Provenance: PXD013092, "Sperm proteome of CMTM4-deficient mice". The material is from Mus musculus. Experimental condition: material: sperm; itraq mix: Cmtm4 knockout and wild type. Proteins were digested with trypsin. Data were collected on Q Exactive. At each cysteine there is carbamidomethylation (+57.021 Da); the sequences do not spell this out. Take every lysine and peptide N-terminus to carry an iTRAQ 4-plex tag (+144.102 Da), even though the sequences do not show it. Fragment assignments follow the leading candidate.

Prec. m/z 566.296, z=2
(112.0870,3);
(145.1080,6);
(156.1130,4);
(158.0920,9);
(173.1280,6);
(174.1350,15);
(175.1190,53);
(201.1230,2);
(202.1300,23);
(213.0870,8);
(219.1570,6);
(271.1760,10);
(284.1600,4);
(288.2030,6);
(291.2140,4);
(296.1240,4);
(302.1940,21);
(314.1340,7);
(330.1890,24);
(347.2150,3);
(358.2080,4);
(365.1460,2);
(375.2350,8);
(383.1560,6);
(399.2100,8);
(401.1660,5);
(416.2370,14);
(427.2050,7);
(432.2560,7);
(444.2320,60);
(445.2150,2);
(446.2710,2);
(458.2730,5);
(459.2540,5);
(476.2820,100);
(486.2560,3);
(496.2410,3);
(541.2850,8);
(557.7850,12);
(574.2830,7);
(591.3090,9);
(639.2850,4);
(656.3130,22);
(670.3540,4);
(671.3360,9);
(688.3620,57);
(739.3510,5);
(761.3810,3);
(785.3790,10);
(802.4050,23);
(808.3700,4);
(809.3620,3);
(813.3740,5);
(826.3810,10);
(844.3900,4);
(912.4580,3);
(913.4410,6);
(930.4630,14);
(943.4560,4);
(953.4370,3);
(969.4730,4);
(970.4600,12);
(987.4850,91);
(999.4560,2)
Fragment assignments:
476.2820	y4
444.2320	b3
688.3620	y6
175.1190	y1
330.1890	b2
202.1300	b1
802.4050	y7
656.3130	b5
302.1940	a2
174.1350	a1
416.2370	a3
930.4630	y8
557.7850	precursor-NH3²⁺
271.1760	y2-NH3
826.3810	b7-H2O
785.3790	y7-NH3
591.3090	y5
158.0920	y1-NH3
671.3360	y6-NH3
375.2350	y3
541.2850	b4
213.0870	PD internal
574.2830	y5-NH3
427.2050	b3-NH3
314.1340	PDT internal
145.1080	tag ion
913.4410	y8-NH3
288.2030	y2
173.1280	SI-CO internal
458.2730	y4-H2O
739.3510	b6-H2O
401.1660	PDTS internal
459.2540	y4-NH3
844.3900	b7
670.3540	y6-H2O
358.2080	y3-NH3
639.2850	b5-NH3
296.1240	PDT-H2O internal
112.0870	immonium R-NH3
912.4580	y8-H2O
201.1230	SI internal
Call: GQNPDTSIR
Probability correct: 0.99
Elemental formula: C43[13C]3H78N15[15N]O17 | Theoretical neutral mass: 1130.5802 Da | Intensity explained: 77% | Precursor neutral mass: 1130.577 Da